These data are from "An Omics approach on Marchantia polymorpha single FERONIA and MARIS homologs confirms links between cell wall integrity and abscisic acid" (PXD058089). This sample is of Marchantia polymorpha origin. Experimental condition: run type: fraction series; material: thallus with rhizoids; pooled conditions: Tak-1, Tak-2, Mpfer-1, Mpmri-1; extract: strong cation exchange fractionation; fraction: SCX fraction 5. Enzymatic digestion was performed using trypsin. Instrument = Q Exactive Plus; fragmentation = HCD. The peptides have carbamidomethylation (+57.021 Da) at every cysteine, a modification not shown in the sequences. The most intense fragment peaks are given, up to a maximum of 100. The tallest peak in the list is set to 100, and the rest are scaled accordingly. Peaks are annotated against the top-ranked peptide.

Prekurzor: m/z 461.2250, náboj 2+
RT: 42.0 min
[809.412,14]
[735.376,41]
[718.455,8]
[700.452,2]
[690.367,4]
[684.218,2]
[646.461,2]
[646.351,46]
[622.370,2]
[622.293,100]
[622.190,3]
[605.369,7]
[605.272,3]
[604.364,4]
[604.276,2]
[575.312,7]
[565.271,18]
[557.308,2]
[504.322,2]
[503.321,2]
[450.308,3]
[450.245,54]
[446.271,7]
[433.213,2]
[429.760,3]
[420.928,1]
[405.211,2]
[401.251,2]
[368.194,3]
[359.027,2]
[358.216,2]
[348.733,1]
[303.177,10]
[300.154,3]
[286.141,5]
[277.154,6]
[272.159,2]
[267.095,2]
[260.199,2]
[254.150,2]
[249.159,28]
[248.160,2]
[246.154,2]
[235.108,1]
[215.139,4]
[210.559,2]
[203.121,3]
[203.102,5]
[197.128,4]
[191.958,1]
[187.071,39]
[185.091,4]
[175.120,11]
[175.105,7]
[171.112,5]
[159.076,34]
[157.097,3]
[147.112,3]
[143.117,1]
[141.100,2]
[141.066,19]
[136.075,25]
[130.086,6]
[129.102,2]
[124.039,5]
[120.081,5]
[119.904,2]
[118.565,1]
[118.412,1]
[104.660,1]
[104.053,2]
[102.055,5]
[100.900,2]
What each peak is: {"102.055": "imm E", "120.081": "imm F", "143.117": "int. IG-CO", "159.076": "a2", "171.112": "int. IG", "175.120": "y1", "187.071": "b2", "246.154": "y2", "272.159": "a3", "286.141": "int. IGD", "300.154": "b3", "303.177": "y3", "368.194": "y7++", "450.245": "y4", "565.271": "y5", "605.272": "y6-NH3", "622.293": "y6", "735.376": "y7"}
Candidate: GEIGDFGAR [almost certain, 99%]
PTMs: none | Chemical formula: C39H60N12O14 | Explained intensity: 55% | From protein: 4a-hydroxytetrahydrobiopterin dehydratase (AXG93_2415s1570, A0A176VWP9) | Measured neutral mass: 920.435 Da | Cleavage: one end was not made by the enzyme | Order not shown by the fragments: G1-E2